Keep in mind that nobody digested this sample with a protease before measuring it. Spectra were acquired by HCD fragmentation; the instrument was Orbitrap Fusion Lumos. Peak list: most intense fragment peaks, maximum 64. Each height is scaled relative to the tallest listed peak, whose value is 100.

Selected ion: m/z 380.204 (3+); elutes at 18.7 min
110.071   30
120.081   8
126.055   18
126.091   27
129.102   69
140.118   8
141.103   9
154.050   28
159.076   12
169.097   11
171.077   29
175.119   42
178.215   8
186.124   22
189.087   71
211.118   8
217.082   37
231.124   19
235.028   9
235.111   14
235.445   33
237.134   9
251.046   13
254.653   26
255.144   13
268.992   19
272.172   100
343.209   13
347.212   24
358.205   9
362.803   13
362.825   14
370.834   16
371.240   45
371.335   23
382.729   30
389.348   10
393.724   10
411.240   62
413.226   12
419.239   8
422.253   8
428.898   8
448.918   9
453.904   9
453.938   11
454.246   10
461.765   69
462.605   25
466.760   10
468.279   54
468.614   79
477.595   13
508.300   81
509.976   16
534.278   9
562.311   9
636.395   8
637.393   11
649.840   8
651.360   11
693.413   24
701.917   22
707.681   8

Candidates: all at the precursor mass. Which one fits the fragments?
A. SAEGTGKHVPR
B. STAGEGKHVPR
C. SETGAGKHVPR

C
Matched fragment ions of the b and y series: 10 for A, 10 for B and 13 for C.

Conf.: near certain
Ions assigned:
imm. H 110.07
int. TG 159.08
y(1) 175.12
y(3)^2 186.12
a(2) 189.09
b(2) 217.08
int. HV 237.13
y(4)^2 254.65
y(2)-NH3 255.14
y(2) 272.17
y(6)^2 347.21
y(3) 371.24
y(7)^2 382.73
y(8)^2 411.24
int. GKHV 422.25
y(9)^2 461.77
y(4) 508.30
y(5) 636.40
y(6) 693.41